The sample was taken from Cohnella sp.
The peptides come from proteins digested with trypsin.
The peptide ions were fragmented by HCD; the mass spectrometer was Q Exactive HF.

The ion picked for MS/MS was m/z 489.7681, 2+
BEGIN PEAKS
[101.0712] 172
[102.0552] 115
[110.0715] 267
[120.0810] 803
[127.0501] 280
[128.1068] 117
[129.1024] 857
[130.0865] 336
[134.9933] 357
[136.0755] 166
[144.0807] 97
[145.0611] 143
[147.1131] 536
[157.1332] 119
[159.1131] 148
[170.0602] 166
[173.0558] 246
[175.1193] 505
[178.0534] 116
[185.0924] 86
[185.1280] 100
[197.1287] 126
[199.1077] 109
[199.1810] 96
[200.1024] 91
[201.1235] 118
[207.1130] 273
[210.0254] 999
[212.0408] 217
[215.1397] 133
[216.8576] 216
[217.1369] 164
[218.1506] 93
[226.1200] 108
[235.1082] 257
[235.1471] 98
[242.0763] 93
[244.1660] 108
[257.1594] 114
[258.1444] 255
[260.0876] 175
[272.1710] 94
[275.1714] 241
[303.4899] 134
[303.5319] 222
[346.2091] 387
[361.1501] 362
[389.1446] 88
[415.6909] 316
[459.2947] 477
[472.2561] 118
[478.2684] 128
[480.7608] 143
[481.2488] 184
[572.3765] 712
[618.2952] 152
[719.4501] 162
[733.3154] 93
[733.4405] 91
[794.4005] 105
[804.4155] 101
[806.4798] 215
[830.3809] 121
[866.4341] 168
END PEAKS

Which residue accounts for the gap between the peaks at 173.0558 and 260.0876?
The gap comes to 87.0318. The residue that fits is serine (S), residue mass 87.0320.

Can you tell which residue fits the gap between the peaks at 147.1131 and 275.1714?
It works out to 128.0583, which fits glutamine (Q) (residue mass 128.0586).

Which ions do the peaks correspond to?
101.0712 = immonium Q, 120.0810 = immonium F, 129.1024 = y1-H2O, 130.0865 = y1-NH3, 145.0611 = a2, 147.1131 = y1, 173.0558 = b2, 242.0763 = b3-H2O, 257.1594 = y2-H2O, 258.1444 = y2-NH3, 260.0876 = b3, 275.1714 = y2, 346.2091 = y3, 389.1446 = b4-H2O, 459.2947 = y4, 480.7608 = p-H2O^2+, 481.2488 = p-NH3^2+, 572.3765 = y5, 719.4501 = y6, 806.4798 = y7

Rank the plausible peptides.
1) GDSFLLAQK, 99%

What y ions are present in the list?
y1, y2, y3, y4, y5, y6 and y7.

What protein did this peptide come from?
Quinolinate synthase (nadA, A0A3D9IS23, Cohnella phaseoli), residues 49 to 57 (shared; other genes: 1).